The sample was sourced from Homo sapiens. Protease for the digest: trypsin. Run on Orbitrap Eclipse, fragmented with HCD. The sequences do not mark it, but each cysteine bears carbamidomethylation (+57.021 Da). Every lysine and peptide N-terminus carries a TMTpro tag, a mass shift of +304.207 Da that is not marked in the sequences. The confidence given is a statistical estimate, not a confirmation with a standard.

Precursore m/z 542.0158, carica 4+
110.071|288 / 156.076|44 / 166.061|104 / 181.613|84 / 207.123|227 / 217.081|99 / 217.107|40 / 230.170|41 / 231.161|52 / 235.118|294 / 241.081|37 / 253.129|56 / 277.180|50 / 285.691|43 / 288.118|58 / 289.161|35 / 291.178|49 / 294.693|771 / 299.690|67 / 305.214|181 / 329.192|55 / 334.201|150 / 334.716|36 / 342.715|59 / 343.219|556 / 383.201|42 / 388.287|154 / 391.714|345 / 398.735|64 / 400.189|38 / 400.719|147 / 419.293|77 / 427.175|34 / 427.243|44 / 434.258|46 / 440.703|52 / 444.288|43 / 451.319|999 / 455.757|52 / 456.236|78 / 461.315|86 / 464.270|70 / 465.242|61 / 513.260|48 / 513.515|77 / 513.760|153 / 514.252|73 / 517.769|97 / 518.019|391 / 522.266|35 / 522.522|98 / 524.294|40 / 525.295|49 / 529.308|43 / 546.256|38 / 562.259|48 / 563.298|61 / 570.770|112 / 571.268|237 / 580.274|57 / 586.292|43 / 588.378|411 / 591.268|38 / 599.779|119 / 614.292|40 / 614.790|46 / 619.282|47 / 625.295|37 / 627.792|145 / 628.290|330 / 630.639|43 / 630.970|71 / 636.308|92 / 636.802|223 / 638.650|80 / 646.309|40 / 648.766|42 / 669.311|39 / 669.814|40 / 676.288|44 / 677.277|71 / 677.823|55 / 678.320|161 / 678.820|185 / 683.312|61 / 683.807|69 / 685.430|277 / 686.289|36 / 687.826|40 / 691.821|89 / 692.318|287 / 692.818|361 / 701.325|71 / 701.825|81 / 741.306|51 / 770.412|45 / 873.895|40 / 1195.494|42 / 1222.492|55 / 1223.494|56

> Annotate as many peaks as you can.
  451.32 y1
  588.38 y2
  294.69 y2(2+)
  685.43 y3
  343.22 y3(2+)
  464.27 y6(2+)
  461.32 b1
  231.16 b1(2+)
  299.69 b2(2+)
  440.70 b4(2+)
  398.74 y4-NH3(2+)
  427.24 y5-NH3(2+)
  455.76 y6-NH3(2+)
  692.32 y10-NH3(2+)
  291.18 b2-NH3(2+)
  334.20 b3-H3PO4(2+)
  391.71 b4-H3PO4(2+)
  456.24 b5-H3PO4(2+)
  513.26 b6-H3PO4(2+)
  570.77 b7-H3PO4(2+)
  627.79 b9-H3PO4(2+)
  691.82 b10-H3PO4(2+)
  207.12 int(PH-CO)
  235.12 int(PH)
  110.07 immonium H
  305.21 intact tag
  692.82 y10-NH3(2+)+i

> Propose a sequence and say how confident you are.
RHS[Phospho]DENDGGQPHK
Reliability: very strong, 99%
Other candidates: n/a

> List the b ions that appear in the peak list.
b1, b2 and b4.